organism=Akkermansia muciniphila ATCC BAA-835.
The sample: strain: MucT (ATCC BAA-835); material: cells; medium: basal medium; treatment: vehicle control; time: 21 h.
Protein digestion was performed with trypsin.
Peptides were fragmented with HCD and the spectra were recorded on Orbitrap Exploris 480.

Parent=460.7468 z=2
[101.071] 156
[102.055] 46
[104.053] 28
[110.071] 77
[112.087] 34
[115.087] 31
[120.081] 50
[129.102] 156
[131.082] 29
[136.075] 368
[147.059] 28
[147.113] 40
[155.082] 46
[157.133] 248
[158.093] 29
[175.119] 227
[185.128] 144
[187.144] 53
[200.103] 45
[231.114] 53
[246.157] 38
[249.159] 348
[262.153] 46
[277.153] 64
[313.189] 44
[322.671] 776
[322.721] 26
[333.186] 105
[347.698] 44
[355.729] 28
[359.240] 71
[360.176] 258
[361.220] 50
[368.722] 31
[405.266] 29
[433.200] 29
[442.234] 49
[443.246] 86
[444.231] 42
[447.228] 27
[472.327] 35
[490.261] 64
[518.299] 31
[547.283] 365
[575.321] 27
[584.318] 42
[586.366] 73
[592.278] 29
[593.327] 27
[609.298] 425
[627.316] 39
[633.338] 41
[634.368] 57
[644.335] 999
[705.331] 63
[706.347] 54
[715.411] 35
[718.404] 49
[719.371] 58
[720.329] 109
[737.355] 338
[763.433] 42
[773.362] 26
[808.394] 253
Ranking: {"LYPGESVR": "very strong, 99%"}
PTMs: none
Formula: C41H65N11O13
Theoretical neutral mass: 919.4763 Da
Precursor mass error: +2.9 ppm
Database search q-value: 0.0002
Source protein: ABC transporter related (Amuc_0361, B2UMZ4)
Organism: Akkermansia muciniphila
Measured neutral mass: 919.479 Da
Order not shown by the fragments: L1-Y2, S6-V7
Fragment ions: 644.335 y6; 322.671 y6++; 136.075 Y immonium; 547.283 y5; 249.159 a2; 175.119 y1; 277.153 b2; 490.261 y4; 361.220 y3; 102.055 E immonium; 155.082 PG internal; 112.087 R-NH3 immonium; 158.093 y1-NH3
Probable second peptide in the scan: LAQFEASR [z=2] - 185.128 b2; 262.153 y2; 313.189 b3; 333.186 y3; 609.298 y5; 737.355 y6; 808.394 y7